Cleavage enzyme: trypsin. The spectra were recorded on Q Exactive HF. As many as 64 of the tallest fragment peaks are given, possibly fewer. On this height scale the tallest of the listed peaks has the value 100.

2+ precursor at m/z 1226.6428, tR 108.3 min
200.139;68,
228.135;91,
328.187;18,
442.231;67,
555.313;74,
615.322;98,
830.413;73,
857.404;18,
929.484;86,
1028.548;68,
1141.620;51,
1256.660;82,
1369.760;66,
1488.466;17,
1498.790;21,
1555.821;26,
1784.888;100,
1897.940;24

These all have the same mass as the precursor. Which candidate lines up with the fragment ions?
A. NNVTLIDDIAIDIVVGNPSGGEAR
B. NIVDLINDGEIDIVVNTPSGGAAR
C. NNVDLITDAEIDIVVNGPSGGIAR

B
Matched b and y ions per candidate: 0 for A, 14 for B and 0 for C.

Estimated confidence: 0.99
Assignments: 200.14: a2 | 228.14: b2 | 328.19: int(IVD) | 442.23: b4 | 555.31: b5 | 615.32: y7 | 830.41: y9 | 929.48: y10 | 1028.55: y11 | 1141.62: y12 | 1256.66: y13 | 1369.76: y14 | 1498.79: y15 | 1555.82: y16 | 1784.89: y18 | 1897.94: y19